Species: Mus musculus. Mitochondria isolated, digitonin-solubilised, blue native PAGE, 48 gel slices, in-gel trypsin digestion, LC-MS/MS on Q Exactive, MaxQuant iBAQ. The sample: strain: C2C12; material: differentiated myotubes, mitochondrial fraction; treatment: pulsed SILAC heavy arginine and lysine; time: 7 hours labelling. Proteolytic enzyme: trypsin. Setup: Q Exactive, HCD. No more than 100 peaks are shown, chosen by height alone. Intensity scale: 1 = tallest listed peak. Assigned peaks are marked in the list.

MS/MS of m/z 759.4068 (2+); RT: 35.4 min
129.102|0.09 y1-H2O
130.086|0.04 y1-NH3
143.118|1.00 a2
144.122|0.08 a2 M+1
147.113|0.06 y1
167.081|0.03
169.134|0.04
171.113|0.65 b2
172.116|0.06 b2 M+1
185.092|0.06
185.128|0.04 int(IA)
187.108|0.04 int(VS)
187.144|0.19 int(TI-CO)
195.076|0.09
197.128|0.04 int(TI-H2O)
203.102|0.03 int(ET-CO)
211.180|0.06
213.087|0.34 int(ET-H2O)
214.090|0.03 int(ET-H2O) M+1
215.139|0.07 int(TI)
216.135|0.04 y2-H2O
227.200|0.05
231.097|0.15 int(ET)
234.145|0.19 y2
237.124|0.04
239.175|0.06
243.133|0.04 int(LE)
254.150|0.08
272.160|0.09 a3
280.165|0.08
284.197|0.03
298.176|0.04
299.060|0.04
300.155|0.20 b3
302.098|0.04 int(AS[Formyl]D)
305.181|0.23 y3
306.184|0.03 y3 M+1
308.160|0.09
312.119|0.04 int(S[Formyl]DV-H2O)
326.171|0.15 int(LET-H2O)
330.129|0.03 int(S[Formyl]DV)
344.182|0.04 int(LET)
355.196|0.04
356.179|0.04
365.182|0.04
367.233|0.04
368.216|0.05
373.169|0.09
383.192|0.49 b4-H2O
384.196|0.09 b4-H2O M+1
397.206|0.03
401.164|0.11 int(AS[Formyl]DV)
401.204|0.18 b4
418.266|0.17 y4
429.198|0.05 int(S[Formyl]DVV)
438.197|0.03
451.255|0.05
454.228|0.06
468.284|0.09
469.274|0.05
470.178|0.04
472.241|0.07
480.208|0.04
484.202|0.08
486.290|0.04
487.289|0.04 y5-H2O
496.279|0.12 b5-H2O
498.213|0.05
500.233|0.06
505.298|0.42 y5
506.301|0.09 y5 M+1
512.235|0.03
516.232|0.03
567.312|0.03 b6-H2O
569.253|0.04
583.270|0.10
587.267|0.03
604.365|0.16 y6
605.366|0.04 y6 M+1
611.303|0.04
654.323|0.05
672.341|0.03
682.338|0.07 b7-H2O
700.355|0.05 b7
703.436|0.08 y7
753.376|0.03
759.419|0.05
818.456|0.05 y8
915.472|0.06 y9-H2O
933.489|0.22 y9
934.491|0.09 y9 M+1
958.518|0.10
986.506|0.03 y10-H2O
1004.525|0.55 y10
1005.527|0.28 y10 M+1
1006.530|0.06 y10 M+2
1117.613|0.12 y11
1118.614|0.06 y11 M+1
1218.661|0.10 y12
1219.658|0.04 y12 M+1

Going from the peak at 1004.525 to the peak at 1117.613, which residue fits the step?
Between the peaks lies a gap of 113.088, matching leucine or isoleucine (L/I), for which the residue mass is 113.084.

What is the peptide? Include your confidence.
GLETIAS[Formyl]DVVSLASK
Confidence: 0.90

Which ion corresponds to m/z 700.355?
The peak at m/z 700.355 is the ion b7, which here means the first 7 residues (GLETIAS), charge 1+.

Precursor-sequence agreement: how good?
From the calculated m/z, 759.4065, an error of +0.4 ppm follows.

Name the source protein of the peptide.
Dihydrolipoyllysine-residue acetyltransferase component of pyruvate dehydrogenase complex, mitochondrial (Dlat, Q8BMF4), residues 528 to 542.